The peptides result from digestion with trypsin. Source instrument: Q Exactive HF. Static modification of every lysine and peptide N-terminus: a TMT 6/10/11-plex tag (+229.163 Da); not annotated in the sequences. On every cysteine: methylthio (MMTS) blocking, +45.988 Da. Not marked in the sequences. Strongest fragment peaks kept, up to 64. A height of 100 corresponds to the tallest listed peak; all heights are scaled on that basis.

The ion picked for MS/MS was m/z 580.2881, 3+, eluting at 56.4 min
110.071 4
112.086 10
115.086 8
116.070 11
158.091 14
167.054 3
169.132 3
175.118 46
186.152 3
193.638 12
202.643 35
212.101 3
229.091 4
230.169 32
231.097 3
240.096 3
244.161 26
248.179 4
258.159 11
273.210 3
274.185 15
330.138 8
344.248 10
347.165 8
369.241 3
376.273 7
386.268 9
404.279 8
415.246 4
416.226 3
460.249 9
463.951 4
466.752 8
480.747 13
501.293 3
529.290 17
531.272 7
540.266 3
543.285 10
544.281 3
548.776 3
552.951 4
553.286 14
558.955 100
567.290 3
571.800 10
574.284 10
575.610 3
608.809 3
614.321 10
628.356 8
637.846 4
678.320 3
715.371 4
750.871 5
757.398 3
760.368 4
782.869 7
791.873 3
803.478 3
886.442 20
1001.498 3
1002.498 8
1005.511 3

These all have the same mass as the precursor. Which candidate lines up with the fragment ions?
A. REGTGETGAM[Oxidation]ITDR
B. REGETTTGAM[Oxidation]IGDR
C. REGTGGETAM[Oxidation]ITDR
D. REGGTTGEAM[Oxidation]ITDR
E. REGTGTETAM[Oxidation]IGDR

Answer: E

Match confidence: 0.99
Peak annotations: 175.12 is y1, 347.17 is y3, 460.25 is y4, 678.32 is y6, 386.27 is b1, 193.64 is b1²⁺, 258.16 is b2²⁺, 416.23 is b6²⁺, 480.75 is b7²⁺, 531.27 is b8²⁺, 782.87 is b13²⁺, 158.09 is y1-NH3, 330.14 is y3-NH3, 543.29 is y5-CH4SO, 614.32 is y6-CH4SO, 715.37 is y7-CH4SO, 558.96 is parent-CH4SO³⁺, 574.28 is parent-H2O³⁺, 112.09 is Imm-R-NH3, 230.17 is cleaved tag